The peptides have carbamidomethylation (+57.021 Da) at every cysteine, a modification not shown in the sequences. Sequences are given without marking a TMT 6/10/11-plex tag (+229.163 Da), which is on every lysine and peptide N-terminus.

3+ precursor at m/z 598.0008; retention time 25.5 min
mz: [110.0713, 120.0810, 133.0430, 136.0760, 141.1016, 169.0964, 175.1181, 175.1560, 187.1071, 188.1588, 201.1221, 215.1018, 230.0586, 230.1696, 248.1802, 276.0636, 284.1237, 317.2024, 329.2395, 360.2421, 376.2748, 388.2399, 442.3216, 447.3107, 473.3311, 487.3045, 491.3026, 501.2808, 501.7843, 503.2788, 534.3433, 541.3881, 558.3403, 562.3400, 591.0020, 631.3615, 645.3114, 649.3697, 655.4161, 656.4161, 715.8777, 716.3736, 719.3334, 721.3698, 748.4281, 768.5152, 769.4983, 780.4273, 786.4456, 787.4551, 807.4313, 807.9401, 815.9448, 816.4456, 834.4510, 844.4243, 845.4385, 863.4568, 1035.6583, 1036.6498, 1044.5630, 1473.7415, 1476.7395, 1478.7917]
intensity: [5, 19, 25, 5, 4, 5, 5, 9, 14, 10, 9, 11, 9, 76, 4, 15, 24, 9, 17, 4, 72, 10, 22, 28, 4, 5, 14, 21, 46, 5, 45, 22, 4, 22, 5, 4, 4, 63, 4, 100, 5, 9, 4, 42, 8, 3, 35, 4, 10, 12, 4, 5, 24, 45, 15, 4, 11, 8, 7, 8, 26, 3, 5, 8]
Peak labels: 376.2748 = y1, 447.3107 = y2, 534.3433 = y3, 649.3697 = y4, 863.4568 = y6, 329.2395 = b1, 442.3216 = b2, 541.3881 = b3, 656.4161 = b4, 769.4983 = b5, 1044.5630 = b7, 631.3615 = y4-H2O, 187.1071 = internal VD-CO, 215.1018 = internal VD, 276.0636 = internal CD, 133.0430 = immonium C(cam), 230.1696 = whole tag
Peptide: VIVDLCDVDSAK (99%)
Precursor mass error: -2.7 ppm
Bonds covered: 11 of 11
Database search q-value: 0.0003
Observed mass: 1790.981 Da
Stretches of unproven order: none

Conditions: Sampled organism(s): Qipengyuania flava. The study asks how the cold-seep bacterium Erythrobacter flavus 21-3, which lacks the Sox complex, oxidises thiosulfate and makes zero-valent sulfur. TMT proteomics compared cells grown in 2216E medium with or without 40 mM thiosulfate, harvested at 18 h and 36 h, in three biological replicates. Candidate genes were then tested with knockout mutants. Conditions of this sample: strain: 21-3; genome: CP032228; material: cells; genotype: wild type; medium: 2216E marine broth in artificial seawater. The digestion used trypsin. Spectra were recorded on Q Exactive Plus using HCD fragmentation.